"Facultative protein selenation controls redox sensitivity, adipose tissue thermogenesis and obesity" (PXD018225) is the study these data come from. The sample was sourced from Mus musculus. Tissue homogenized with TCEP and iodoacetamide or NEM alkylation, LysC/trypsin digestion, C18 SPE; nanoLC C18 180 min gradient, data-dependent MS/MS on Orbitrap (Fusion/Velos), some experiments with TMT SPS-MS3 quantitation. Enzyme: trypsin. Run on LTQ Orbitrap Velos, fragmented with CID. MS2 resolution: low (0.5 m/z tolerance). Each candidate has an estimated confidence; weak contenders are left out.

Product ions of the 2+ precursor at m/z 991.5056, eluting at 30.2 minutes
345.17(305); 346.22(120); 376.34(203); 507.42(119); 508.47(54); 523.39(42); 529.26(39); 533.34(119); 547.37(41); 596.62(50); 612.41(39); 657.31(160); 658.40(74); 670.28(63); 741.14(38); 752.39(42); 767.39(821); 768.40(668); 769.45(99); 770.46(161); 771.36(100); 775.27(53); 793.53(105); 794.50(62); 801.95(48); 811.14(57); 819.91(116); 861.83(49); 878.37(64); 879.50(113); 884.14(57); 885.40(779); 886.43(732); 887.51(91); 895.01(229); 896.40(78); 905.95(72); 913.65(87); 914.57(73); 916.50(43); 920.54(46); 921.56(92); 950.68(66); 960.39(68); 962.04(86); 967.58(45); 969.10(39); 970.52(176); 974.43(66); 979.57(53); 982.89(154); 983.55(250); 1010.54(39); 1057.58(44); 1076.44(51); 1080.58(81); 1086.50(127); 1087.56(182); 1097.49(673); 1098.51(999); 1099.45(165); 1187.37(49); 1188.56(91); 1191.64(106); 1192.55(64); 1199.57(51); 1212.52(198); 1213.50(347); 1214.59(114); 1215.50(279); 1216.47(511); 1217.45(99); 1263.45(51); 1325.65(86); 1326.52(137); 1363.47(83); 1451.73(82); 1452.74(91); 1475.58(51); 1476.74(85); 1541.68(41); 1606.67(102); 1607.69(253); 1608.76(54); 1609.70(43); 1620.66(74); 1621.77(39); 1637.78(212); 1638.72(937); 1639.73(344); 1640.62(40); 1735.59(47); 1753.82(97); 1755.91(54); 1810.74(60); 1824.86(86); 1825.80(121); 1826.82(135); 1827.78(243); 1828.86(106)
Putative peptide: [TMT6plex]-DPSQIDSNEPYMK[TMT6plex] (confident)
Theoretical neutral mass: 1980.9868 Da
Intensity explained: 33%
Cleavages seen: 11 of 12
Source protein: Eukaryotic translation initiation factor 3 subunit I (Eif3i, Q9QZD9)
Protein positions: 129-141
Observed mass: 1980.997 Da
Stretches of unproven order: P2-S3
Ion assignments: b1 at 345.17 | y1 at 376.34 | y2 at 507.42 | y2 13C at 508.47 | b3 at 529.26 | b4 at 657.31 | b4 13C at 658.40 | y3 at 670.28 | b5-H2O at 752.39 | y4 at 767.39 | b5 at 770.46 | b5 13C at 771.36 | y5-H2O at 878.37 | y5-NH3 at 879.50 | b6 at 885.40 | y5 at 896.40 | y6 at 1010.54 | y7-NH3 at 1080.58 | b8 at 1086.50 | y7 at 1097.49 | y8 at 1212.52 | b9 at 1215.50 | y9 at 1325.65 | b11 at 1475.58 | b12 at 1606.67 | y12-NH3 at 1620.66 | y12-NH3 13C at 1621.77 | y12 at 1637.78